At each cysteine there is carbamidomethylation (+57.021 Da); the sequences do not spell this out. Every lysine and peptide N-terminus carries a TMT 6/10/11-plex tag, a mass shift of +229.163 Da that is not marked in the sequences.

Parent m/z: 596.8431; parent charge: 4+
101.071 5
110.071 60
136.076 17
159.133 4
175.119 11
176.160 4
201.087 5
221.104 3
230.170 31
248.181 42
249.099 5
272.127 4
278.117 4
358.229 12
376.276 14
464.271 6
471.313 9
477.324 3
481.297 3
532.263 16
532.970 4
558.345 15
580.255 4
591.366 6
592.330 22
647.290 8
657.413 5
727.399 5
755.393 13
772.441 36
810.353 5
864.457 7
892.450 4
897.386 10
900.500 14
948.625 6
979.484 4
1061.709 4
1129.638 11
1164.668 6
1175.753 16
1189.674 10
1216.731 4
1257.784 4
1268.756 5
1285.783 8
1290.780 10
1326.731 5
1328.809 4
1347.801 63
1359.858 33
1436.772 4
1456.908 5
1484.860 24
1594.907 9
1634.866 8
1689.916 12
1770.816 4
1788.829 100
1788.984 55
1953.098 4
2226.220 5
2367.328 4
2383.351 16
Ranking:
* QISVDQHGDNLKNTK | 99%
Elemental formula: C94[13C]12H177N26[15N]3O32
Monoisotopic mass: 2383.3428 Da
Bonds covered: 14 of 14
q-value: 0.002
Protein: Keratin, type II cytoskeletal 4 (KRT4, P19013)
Organism: Homo sapiens
Specificity: one end was not made by the enzyme
Order not fixed by the main ion series: none
Peak identities:
ion	m/z
y8	1347.801
imm(H)	110.071
b5	772.441
tag ion	230.170
y9	1484.860
y6	1175.753
b3	558.345
y1	376.276
b6	900.500
b1	358.229
y7	1290.780
y10-H2O	1594.907
b2	471.313
y4	948.625
y3	591.366
b4	657.413
imm(Q)	101.071
y5	1061.709
y2	477.324

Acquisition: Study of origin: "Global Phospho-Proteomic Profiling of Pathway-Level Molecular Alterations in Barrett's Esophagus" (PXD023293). The sample under study is from Homo sapiens. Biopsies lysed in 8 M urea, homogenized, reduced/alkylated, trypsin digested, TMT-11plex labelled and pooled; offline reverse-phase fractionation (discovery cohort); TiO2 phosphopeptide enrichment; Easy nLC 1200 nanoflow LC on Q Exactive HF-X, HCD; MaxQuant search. Conditions of this sample: material: esophageal biopsy; multiplexed: Barrett's esophagus, paired adjacent normal and non-Barrett's control biopsies. Proteins were proteolysed with trypsin. The mass spectrometer used for acquisition was Q Exactive HF-X. Fragment peaks have been charge-reduced to 1+ wherever their charge could be determined.